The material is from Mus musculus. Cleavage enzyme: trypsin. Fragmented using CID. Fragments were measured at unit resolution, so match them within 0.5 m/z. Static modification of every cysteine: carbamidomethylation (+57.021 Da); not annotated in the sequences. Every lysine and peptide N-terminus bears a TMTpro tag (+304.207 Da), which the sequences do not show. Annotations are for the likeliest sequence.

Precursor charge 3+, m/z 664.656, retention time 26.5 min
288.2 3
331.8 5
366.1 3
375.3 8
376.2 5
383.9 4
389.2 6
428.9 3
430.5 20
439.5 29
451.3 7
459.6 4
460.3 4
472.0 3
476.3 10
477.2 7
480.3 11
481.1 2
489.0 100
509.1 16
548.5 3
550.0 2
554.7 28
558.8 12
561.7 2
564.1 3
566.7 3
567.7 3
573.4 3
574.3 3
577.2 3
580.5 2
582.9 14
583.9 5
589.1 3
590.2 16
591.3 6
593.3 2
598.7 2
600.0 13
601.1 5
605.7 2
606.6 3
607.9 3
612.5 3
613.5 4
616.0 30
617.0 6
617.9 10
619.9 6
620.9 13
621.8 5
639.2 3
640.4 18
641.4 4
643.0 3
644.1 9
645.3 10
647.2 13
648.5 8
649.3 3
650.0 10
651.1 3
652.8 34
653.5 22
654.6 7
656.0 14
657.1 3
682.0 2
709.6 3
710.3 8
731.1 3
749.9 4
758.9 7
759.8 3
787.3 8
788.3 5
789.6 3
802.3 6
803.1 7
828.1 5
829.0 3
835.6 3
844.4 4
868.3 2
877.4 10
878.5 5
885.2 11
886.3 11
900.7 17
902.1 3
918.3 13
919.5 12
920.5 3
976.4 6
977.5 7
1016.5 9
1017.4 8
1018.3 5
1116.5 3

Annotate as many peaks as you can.
288.2 → y2 +LR
389.2 → y3 +T
476.3 → y4 +S
590.2 → y5 +N
885.2 → y8 +GS[Phospho]A
1016.5 → y9 +M
877.4 → b6
489.0 → b7++ +V
554.7 → b8++ +M
582.9 → b9++ +G
787.3 → y8-H3PO4
645.3 → b4-NH3
652.8 → b11-H3PO4++
710.3 → b12-H3PO4++
509.1 → y9++ or y10-H3PO4++
591.3 → y5 isotope
788.3 → y8-H3PO4 isotope
878.5 → b6 isotope

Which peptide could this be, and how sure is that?
ATANSQVMGS[Phospho]ANSTLR
Reliability: confident

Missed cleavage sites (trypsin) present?
None were missed.